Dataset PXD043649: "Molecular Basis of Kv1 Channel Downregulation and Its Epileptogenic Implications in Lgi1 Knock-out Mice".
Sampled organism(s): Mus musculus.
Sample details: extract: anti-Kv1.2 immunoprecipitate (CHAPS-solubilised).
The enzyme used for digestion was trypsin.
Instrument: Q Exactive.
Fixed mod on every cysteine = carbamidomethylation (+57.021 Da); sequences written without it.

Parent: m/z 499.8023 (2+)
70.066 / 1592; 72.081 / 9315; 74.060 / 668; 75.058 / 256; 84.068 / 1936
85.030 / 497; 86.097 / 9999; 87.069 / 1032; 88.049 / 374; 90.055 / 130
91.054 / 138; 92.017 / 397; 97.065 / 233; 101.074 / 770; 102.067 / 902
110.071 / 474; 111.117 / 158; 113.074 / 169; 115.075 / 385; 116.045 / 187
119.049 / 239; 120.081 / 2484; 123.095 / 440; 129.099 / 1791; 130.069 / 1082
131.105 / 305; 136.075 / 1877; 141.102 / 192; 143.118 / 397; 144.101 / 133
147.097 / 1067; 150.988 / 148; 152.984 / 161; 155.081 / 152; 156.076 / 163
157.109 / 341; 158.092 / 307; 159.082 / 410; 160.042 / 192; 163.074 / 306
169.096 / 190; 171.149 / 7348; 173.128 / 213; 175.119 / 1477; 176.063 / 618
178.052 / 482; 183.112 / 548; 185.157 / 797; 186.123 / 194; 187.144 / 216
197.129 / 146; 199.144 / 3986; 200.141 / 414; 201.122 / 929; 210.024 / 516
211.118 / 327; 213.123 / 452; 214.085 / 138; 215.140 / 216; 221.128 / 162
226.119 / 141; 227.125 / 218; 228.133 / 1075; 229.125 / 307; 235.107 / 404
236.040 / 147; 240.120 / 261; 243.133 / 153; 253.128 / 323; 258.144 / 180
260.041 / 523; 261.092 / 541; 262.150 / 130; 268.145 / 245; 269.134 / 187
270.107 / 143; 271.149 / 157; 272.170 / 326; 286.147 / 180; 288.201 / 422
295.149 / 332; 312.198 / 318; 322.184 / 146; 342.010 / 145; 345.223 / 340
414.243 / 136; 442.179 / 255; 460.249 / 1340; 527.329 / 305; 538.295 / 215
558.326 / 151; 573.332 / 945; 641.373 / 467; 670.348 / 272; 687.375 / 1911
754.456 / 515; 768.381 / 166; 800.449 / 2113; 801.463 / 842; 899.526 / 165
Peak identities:
175.119	y1
288.201	y2
345.223	y3
460.249	y4
573.332	y5
687.375	y6
899.526	y8
199.144	b2
157.109	y1-H2O
158.092	y1-NH3
670.348	y6-NH3
171.149	a2
228.133	int IN
72.081	V immonium
86.097	L/I immonium
Possible identities: {"VVINIS[+27.9949]GLR": "90%"}
Molecular formula: C44H79N13O13 | Calculated monoisotopic mass: 997.5920 Da | Precursor mass error: -2.0 ppm | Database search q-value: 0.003 | Precursor neutral mass: 997.590 Da | Order taken from the database: none